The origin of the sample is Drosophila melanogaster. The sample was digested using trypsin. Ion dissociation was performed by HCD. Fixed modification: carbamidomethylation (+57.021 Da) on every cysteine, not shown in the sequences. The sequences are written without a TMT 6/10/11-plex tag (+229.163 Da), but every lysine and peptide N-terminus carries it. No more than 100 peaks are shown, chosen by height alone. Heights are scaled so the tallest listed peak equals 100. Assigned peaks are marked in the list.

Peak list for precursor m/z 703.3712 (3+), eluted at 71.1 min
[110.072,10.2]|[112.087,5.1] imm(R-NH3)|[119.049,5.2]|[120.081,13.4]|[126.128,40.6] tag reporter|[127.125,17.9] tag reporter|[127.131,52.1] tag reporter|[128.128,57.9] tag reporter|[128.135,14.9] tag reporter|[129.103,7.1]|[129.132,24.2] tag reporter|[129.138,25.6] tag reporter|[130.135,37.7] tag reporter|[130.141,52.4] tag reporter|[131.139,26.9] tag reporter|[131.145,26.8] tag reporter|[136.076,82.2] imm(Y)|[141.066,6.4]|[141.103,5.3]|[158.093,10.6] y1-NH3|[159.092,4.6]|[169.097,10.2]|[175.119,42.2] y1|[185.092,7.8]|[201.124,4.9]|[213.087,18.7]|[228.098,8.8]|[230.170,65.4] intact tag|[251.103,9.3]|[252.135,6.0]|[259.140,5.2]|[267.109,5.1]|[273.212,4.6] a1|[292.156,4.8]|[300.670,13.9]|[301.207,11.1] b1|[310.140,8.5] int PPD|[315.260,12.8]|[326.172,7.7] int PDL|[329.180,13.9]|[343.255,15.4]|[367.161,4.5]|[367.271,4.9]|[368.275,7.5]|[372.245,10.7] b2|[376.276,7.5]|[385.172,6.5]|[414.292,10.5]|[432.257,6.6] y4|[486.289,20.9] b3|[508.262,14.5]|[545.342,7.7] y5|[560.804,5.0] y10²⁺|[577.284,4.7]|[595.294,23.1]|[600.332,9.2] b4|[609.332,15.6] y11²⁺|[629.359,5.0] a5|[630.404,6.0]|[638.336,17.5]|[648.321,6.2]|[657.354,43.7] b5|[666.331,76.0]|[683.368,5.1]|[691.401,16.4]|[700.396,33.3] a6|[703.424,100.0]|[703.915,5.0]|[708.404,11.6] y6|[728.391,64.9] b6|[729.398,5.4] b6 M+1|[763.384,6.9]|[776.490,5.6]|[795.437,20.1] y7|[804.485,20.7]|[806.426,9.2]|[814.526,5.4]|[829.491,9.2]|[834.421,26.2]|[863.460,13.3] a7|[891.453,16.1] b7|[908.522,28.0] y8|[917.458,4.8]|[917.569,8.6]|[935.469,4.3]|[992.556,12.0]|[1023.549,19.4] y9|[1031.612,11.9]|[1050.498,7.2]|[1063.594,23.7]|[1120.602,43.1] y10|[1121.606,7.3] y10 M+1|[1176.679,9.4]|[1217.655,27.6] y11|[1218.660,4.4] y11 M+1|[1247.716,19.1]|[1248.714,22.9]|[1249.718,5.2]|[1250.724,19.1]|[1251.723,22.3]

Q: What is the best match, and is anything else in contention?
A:
- AANNGAYPPDLSYIVSAR, probability 99%